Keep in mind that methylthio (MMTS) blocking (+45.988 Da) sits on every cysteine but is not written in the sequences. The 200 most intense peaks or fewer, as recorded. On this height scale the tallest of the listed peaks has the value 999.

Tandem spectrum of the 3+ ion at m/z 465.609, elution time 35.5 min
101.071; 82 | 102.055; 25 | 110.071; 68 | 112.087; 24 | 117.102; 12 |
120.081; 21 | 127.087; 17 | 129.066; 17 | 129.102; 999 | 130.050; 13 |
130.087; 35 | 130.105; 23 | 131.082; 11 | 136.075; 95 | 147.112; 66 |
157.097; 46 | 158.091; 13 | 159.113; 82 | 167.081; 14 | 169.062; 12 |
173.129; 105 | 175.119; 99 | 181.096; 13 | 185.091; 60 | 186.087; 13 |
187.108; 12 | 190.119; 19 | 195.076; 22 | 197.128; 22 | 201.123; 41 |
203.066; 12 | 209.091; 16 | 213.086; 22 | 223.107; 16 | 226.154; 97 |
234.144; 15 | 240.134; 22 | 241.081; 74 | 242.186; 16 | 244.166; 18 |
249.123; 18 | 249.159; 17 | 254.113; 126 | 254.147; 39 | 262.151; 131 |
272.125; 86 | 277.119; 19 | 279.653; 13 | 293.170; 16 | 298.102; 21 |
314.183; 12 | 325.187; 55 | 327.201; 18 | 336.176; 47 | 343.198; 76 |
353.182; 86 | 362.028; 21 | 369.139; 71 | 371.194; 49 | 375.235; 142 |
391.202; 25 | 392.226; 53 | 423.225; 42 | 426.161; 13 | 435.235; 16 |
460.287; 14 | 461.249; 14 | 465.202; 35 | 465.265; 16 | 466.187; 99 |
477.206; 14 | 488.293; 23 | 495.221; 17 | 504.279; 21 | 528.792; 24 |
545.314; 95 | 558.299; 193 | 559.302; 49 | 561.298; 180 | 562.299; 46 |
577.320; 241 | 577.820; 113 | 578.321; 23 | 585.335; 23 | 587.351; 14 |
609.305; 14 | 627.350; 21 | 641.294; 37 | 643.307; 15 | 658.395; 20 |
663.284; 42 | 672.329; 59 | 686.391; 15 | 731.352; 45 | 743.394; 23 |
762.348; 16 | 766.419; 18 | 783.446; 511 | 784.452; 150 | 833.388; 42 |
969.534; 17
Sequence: LKPSSVPKPSQAR (almost certain, 99%)
Calculated mass: 1393.8041 Da | Intensity explained: 32% | Bond coverage: 7 of 12 | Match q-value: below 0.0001 | Residues the ladder does not order: L1-K2, S4-V6, S10-A12
Fragment matches: y1+ 175.12, y4+ 461.25, y5+ 558.30, y5++ 279.65, y6+ 686.39, y7+ 783.45, y7++ 392.23, y10++ 528.79, y11++ 577.32, b2+ 242.19, y1-NH3+ 158.09, y7-NH3+ 766.42, int. PSS-H2O 254.11, int. PSS 272.13, int. PSSV 371.19, imm. Q 101.07, imm. R-NH3 112.09, y5+ 13C 559.30, y11++ 13C 577.82, y11++ 13C2 578.32, y7+ 13C 784.45

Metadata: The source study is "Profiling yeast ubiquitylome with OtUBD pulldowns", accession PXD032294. The sample analysed here came from Saccharomyces cerevisiae. Proteins were proteolysed with trypsin. Instrument = Q Exactive.